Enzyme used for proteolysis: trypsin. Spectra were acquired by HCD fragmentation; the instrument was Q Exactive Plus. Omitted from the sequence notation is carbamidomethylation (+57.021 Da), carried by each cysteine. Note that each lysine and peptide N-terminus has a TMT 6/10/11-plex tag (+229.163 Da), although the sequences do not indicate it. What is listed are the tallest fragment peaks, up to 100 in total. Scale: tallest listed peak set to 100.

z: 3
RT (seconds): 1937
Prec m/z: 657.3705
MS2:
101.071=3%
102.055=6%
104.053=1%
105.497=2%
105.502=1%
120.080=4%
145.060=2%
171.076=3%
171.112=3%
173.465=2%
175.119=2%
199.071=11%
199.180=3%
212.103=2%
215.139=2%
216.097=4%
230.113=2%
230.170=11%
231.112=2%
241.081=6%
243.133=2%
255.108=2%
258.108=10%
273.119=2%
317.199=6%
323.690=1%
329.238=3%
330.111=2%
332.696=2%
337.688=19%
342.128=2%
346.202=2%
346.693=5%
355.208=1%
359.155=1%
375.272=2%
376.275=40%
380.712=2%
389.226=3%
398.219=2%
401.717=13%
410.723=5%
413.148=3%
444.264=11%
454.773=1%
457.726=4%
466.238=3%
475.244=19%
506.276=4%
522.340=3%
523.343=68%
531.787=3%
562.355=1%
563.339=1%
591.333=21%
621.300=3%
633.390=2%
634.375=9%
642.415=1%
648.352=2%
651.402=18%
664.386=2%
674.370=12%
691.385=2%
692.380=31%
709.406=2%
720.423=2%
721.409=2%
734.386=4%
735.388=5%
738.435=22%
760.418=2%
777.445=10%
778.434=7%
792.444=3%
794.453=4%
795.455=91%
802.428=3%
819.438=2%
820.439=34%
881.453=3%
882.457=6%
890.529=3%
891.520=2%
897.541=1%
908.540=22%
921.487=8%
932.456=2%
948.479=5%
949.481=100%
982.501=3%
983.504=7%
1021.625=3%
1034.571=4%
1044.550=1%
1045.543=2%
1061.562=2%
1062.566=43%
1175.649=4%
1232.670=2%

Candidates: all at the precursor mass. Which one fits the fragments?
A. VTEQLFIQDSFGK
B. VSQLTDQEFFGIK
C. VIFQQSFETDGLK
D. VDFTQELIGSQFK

Answer: D
b and y ions matched in the spectrum: 2 for A, 2 for B, 2 for C and 17 for D.

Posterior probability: 99%
Labelled peaks:
376.275: y1 +K
523.343: y2 +F
651.402: y3 +Q
738.435: y4 +S
795.455: y5 +G
908.540: y6 +I
454.773: y6 2+
1021.625: y7 +L
329.238: b1 +V
444.264: b2 +D
591.333: b3 +F
692.380: b4 +T
820.439: b5 +Q
949.481: b6 +E
1062.566: b7 +L
1175.649: b8 +I
1232.670: b9 +G
633.390: y3-H2O
634.375: y3-NH3
720.423: y4-H2O
721.409: y4-NH3
777.445: y5-H2O
778.434: y5-NH3
389.226: y5-H2O 2+
890.529: y6-H2O
891.520: y6-NH3
674.370: b4-H2O
802.428: b5-H2O
932.456: b6-NH3
1044.550: b7-H2O
1045.543: b7-NH3
563.339: a3
664.386: a4
792.444: a5
921.487: a6
1034.571: a7
145.060: internal GS
171.112: internal IG
212.103: internal TQ-H2O
215.139: internal EL-CO
216.097: internal SQ
230.113: internal TQ
243.133: internal EL
255.108: internal GSQ-H2O
258.108: internal QE
273.119: internal GSQ
359.155: internal TQE
101.071: imm. Q
102.055: imm. E
120.080: imm. F
230.170: whole tag